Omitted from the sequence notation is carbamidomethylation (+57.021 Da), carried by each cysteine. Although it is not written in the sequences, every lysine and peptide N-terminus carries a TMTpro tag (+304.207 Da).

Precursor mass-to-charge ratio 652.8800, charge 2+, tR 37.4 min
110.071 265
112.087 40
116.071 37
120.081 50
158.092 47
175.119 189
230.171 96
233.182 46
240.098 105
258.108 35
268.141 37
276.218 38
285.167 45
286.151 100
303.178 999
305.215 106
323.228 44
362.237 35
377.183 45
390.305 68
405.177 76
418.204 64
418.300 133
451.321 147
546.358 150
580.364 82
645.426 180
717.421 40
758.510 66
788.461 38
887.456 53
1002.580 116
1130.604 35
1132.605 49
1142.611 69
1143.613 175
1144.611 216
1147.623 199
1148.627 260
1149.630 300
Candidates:
* IQVLEDQR, confident
Calculated monoisotopic mass: 1303.7421 Da
Intensity explained: 48%
Backbone bonds with an ion: 7 of 7
From protein: Centrosome-associated protein CEP250 (CEP250, Q9BV73)
Protein positions: 1667-1674
Species: Homo sapiens
Observed mass: 1303.745 Da
Assignments: {"y1 +R": 175.119, "y2 +Q": 303.178, "y3 +D": 418.204, "y7": 887.456, "b1 +I": 418.300, "b2 +Q": 546.358, "b3 +V": 645.426, "b4 +L": 758.510, "b6 +ED": 1002.580, "y1-NH3": 158.092, "y2-H2O": 285.167, "y2-NH3": 286.151, "a1": 390.305, "R-NH3 immonium": 112.087, "whole tag": 305.215}

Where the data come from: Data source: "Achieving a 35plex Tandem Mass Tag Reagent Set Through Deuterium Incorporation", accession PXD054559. Derived from Homo sapiens. Protease for the digest: trypsin. Note that fragmentation was by HCD.